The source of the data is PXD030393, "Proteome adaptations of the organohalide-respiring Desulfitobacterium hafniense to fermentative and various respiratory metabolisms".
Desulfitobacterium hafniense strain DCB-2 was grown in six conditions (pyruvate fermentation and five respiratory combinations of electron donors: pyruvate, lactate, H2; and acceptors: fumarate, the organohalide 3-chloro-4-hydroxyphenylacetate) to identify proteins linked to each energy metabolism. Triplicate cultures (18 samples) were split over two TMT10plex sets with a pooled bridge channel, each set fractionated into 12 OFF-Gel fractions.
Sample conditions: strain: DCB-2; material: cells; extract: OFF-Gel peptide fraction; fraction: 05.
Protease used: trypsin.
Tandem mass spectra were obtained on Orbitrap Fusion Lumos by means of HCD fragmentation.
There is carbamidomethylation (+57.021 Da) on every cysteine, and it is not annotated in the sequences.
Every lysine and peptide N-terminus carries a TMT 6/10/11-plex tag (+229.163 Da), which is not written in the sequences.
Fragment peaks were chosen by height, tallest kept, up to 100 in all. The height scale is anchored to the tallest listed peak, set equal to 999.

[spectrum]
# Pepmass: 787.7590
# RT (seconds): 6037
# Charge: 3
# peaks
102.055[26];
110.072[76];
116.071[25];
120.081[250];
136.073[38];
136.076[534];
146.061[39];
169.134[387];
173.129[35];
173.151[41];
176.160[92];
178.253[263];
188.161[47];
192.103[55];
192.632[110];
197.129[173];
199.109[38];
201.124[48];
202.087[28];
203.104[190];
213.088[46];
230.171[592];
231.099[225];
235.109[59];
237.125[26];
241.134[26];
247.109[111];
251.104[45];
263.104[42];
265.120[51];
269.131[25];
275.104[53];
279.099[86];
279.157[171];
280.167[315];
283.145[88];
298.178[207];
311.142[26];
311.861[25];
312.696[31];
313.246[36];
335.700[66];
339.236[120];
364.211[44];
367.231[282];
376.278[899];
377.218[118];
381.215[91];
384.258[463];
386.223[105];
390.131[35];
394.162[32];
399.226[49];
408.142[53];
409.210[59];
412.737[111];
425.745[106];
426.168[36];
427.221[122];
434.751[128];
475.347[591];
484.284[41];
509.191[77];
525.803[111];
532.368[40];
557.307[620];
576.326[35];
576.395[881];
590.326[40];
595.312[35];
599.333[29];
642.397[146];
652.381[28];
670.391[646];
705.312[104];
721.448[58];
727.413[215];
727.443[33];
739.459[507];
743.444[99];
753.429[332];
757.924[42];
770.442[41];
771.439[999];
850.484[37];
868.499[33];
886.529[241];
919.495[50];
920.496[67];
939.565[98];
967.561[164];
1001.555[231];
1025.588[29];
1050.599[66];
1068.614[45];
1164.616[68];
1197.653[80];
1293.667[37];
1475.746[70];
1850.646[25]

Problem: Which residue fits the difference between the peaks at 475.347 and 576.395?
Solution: It works out to 101.048, which fits threonine (T) (residue mass 101.048).

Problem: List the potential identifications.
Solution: HW(+3.99)LTPVTEYDFYTVK
How sure: very likely

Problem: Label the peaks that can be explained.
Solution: 102.055 (Imm-E), 110.072 (Imm-H), 120.081 (Imm-F), 136.076 (Imm-Y), 169.134 (int. PV-CO), 173.129 (int. VT-CO), 197.129 (int. PV), 199.109 (int. TP), 201.124 (int. VT), 203.104 (int. TE-CO), 213.088 (int. TE-H2O), 230.171 (intact tag), 231.099 (int. TE), 235.109 (int. DF-CO), 237.125 (int. YT-CO), 247.109 (int. YT-H2O), 251.104 (int. YD-CO), 263.104 (int. DF), 265.120 (int. YT), 279.099 (int. YD), 279.157 (b2++), 280.167 (int. TPV-H2O), 283.145 (int. FY-CO), 298.178 (int. TPV), 311.142 (int. FY), 335.700 (b3++), 339.236 (a1+), 367.231 (b1+), 376.278 (y1+), 377.218 (b4-H2O++), 386.223 (b4++), 390.131 (int. EYD-H2O), 394.162 (int. TEY), 399.226 (int. TPVT), 408.142 (int. EYD), 425.745 (b5-H2O++), 426.168 (int. YDF), 427.221 (int. PVTE), 434.751 (b5++), 475.347 (y2+), 484.284 (b6++), 509.191 (int. TEYD), 525.803 (b7-H2O++), 557.307 (b2+), 576.395 (y3+), 590.326 (b8-H2O++), 599.333 (b8++), 642.397 (a3+), 652.381 (b3-H2O+), 670.391 (b3+), 705.312 (int. PVTEYD), 721.448 (y4-H2O+), 739.459 (y4+), 743.444 (a4+), 753.429 (b4-H2O+), 771.439 (b4+), 850.484 (b5-H2O+), 868.499 (b5+), 886.529 (y5+), 939.565 (a6+), 967.561 (b6+), 1001.555 (y6+), 1050.599 (b7-H2O+), 1068.614 (b7+), 1164.616 (y7+), 1197.653 (b8+), 1293.667 (y8+), 1475.746 (b10+)